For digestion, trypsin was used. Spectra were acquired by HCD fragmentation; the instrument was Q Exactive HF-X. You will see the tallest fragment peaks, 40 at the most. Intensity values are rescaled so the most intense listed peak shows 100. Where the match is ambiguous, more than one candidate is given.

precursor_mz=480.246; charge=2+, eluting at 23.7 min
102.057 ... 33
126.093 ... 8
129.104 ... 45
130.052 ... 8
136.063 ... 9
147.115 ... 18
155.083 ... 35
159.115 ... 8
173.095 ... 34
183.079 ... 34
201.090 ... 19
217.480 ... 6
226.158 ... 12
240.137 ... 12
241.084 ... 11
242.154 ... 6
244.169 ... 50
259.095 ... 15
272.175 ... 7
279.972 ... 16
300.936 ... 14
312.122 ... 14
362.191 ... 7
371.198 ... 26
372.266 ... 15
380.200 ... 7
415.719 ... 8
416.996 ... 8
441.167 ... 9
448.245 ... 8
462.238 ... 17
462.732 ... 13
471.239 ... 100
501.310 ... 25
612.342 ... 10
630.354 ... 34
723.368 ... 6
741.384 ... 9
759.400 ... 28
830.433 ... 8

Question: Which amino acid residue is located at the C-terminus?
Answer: Lysine (K)

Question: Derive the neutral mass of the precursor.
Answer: Subtract 1.00728 from the m/z and multiply the result by 2: 958.477 Da.

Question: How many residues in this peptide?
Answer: 8 residues long.

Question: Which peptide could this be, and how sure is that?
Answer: EAEEEKPK
How sure: very strong

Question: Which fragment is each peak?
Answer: 147.115: y1, 244.169: y2, 372.266: y3, 501.310: y4, 630.354: y5, 759.400: y6, 380.200: y6++, 830.433: y7, 415.719: y7++, 201.090: b2, 129.104: y1-H2O, 226.158: y2-H2O, 242.154: y4-H2O++, 612.342: y5-H2O, 741.384: y6-H2O, 371.198: y6-H2O++, 183.079: b2-H2O, 312.122: b3-H2O, 441.167: b4-H2O, 102.057: a1, 173.095: a2, 471.239: precursor-H2O++, 241.084: int. EE-H2O, 259.095: int. EE

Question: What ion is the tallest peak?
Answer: The ion observed at m/z 471.239 is precursor-H2O++. It represents the whole peptide after loss of water.